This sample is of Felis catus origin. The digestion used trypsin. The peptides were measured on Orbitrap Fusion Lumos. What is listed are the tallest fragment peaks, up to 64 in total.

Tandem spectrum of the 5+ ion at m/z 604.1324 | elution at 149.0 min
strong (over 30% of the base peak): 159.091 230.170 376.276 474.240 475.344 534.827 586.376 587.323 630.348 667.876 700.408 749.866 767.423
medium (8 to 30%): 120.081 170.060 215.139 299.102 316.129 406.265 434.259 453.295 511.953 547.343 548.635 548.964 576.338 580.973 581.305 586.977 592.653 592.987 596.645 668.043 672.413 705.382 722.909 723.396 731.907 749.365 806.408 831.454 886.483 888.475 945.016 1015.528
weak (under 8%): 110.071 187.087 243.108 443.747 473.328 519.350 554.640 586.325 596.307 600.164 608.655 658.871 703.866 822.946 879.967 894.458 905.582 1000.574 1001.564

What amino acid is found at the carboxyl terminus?
It is lysine (K).

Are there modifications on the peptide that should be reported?
Yes; a TMT 6/10/11-plex tag on the N-terminus, a TMT 6/10/11-plex tag on K17 and a TMT 6/10/11-plex tag on K19.

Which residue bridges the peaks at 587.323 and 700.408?
The residue mass of leucine or isoleucine (L/I) is 113.084, which matches the gap of 113.085.

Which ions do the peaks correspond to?
y1 +K[TMT6plex]	376.276
y4 +GK[TMT6plex]D	905.582
y4²⁺	453.295
y5²⁺ +Y	534.827
y7²⁺ +EH	667.876
y8²⁺ +Q	731.907
y9²⁺ +A	767.423
y9³⁺	511.953
y10²⁺ +Q	831.454
y10³⁺	554.640
y11²⁺ +N	888.475
y11³⁺	592.653
y12²⁺ +L	945.016
y12³⁺	630.348
y13²⁺ +L	1001.564
y13³⁺	668.043
b2 +[TMT6plex]-ED	474.240
b3 +L	587.323
b4 +I	700.408
b5 +W	886.483
b6 +E	1015.528
y7-H2O²⁺	658.871
y8-NH3²⁺	723.396
y10-NH3²⁺	822.946
y11-NH3²⁺	879.967
a4	672.413
int. NQ	243.108
int. WE	316.129
immonium H	110.071
immonium W	159.091
tag ion	230.170
y11³⁺+i	592.987

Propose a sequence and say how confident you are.
[TMT6plex]-EDLIWELLNQAQEHYGK[TMT6plex]DK[TMT6plex] [0.99]